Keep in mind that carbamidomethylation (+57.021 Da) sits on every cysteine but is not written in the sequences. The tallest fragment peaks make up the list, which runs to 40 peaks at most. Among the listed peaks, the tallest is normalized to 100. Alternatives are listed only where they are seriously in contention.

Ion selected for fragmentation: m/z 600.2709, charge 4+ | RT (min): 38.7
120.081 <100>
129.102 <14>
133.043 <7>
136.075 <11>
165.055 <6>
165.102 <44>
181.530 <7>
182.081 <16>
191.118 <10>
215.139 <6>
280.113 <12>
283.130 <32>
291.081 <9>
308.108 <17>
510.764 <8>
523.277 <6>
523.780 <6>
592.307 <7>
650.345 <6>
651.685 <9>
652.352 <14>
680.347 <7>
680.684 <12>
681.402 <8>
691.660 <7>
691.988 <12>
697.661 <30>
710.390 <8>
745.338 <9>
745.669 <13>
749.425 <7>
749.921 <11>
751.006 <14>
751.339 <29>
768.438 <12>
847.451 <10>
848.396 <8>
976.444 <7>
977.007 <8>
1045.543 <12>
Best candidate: FCGDQEKACEQPTHWKITY
Conf.: good
Monoisotopic mass: 2397.0518 Da
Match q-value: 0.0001
Observed mass: 2397.054 Da
Order taken from the database: G3-Q11, P12-T13, W15-I17
Explained peaks: 182.081 [y1]; 283.130 [y2]; 710.390 [y5]; 847.451 [y6]; 1045.543 [y8]; 523.277 [y8^2]; 697.661 [y17^3]; 751.006 [y18^3]; 308.108 [b2]; 280.113 [a2]; 215.139 [int(IT)]; 650.345 [int(PTHWK)]; 120.081 [immonium F]; 133.043 [immonium C(cam)]; 136.075 [immonium Y]; 523.780 [y8^2+i]; 751.339 [y18^3+i]

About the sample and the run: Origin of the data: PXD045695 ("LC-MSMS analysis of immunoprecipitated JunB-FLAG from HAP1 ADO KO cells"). Taxon: Homo sapiens. The sample: strain: HAP1; material: cells; genotype: ADO knockout, transfected with JUNB-FLAG plasmid; health: chronic myelogenous leukemia derived cell line; treatment: non-targeting control siRNA; dose: 25 nM siRNA; medium: IMDM; extract: JUNB-FLAG immunoprecipitation (Flag-Trap), Arg-C digest. Note that the data were acquired on Orbitrap Eclipse with HCD fragmentation.